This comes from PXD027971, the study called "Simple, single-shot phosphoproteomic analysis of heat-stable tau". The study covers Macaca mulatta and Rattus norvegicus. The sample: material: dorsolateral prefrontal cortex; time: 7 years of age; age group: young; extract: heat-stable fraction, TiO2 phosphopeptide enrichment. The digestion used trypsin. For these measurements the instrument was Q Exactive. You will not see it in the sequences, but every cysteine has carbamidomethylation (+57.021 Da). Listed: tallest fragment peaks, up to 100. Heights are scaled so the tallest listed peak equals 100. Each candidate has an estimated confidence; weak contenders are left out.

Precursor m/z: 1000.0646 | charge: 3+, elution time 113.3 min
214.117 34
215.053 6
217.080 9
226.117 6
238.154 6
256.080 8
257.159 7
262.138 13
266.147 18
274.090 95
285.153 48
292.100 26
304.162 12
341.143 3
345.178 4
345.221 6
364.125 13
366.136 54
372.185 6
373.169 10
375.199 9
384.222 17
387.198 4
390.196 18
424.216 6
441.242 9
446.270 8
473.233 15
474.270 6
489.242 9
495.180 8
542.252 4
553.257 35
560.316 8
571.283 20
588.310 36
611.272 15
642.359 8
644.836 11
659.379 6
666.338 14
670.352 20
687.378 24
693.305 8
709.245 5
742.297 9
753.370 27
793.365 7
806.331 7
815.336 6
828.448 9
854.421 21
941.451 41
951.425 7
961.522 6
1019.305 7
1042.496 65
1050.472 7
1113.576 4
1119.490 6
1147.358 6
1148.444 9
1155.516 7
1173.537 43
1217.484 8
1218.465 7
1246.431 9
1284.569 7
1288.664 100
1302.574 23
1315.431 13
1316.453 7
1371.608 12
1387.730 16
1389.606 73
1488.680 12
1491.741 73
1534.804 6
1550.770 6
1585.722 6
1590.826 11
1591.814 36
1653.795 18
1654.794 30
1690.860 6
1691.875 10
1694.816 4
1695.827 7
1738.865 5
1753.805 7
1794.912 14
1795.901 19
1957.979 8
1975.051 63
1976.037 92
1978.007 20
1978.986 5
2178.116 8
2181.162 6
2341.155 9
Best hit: SEKQS[Phospho]S[Phospho]PDQVS[Phospho]PVSEMTSTSLYQDK (very strong, 98%)
Modifications: phosphorylation on S5, phosphorylation on S6 and phosphorylation on S11
Calculated mass: 2997.1641 Da
Share of listed intensity explained: 30%
Bonds covered: 19 of 24
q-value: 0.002
Residues whose order the peaks leave open: S1-E2, S5-D8, D24-K25
Marked peaks:
mz,ion
1389.606,y12
1042.496,y9
1173.537,y10
941.451,y8
553.257,y4
753.370,y6
1302.574,y11
854.421,y7
390.196,y3
473.233,b4
666.338,y5
262.138,y2
364.125,int. VS[Phospho]P
1371.608,y12-H2O
1488.680,y13
373.169,y3-NH3
1148.444,b10-H3PO4
217.080,b2
1246.431,b10
1019.305,b8
1753.805,y16-H3PO4
1155.516,y10-H2O
793.365,y14 2+
1284.569,y11-H2O
1585.722,y14
372.185,y3-H2O
1147.358,b9
709.245,b6-H3PO4
345.178,b3
542.252,b5-H3PO4
341.143,int. PDQ